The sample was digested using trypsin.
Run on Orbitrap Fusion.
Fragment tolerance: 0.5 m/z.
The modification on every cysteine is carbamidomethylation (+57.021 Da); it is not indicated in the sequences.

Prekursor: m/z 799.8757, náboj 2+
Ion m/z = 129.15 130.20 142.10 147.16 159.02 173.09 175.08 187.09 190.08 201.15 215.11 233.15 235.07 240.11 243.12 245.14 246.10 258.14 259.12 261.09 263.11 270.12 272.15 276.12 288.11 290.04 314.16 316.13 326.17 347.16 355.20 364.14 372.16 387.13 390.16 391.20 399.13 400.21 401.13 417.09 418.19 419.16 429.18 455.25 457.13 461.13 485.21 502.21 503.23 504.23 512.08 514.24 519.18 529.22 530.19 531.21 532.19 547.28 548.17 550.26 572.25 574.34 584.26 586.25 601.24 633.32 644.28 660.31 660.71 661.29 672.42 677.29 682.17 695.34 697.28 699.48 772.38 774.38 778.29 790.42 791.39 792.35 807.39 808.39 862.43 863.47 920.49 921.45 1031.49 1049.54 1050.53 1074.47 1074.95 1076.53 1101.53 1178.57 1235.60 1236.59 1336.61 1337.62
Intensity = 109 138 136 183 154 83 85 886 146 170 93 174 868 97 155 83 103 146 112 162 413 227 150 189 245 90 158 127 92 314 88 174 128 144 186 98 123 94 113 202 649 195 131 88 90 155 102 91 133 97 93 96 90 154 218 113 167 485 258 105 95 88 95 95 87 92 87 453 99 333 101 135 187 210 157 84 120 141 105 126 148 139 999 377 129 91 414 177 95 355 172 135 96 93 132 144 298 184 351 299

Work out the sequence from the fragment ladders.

Converting the precursor at m/z 799.8757 (2+) to neutral mass gives 1597.737 Da.

In the y series, reading runs from the C-terminus and begins at water plus a proton (19.018):
y1 147.16: +128.14 = K/Q
y2 276.12: +128.96 = E
y3 347.16: +71.04 = A
y4 418.19: +71.03 = A
y5 547.28: +129.09 = E
y6 660.31: +113.03 = L/I
y7 807.39: +147.08 = F
y8 920.49: +113.10 = L/I
y9 1049.54: +129.05 = E
y10 1178.57: +129.03 = E
y11 1235.60: +57.03 = G
y12 1336.61: +101.01 = T
Intact peptide (MH+) less the final y ion: 262.13 = maybe D + F, or D + M(+15.99), or M + M, or V + Y; order not shown

The b ladder begins at 1.007 (a proton) and is read from the N-terminus:
b2 263.11: +262.10 = maybe D + F, or D + M(+15.99), or M + M, or V + Y; order not shown
b3 364.14: +101.03 = T
b(n) 550.26: +186.12 = maybe W, or A + D, or E + G, or S + V; order not shown

The steps fix (262.10 Da)TGEELFLEAAE(K/Q), where a mass stands for residues that they leave open. L is written for L/I.

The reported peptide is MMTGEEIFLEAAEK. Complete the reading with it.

262.10 = MM (calculated 262.081)
The whole peptide comes to 1597.737 Da, against 1597.737 measured.

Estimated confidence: 99%
Fragment assignments:
147.16,y1
235.07,a2
245.14,b2-H2O
258.14,y2-H2O
263.11,b2
276.12,y2
347.16,y3
364.14,b3
401.13,y4-NH3
418.19,y4
419.16,y4 iso1
529.22,y5-H2O
530.19,y5-NH3
532.19,b5-H2O
547.28,y5
550.26,b5
660.31,y6
774.38,b7-H2O
807.39,y7
808.39,y7 iso1
920.49,y8
921.45,y8 iso1
1031.49,y9-H2O
1049.54,y9
1050.53,y9 iso1
1178.57,y10
1235.60,y11
1236.59,y11 iso1
1336.61,y12
1337.62,y12 iso1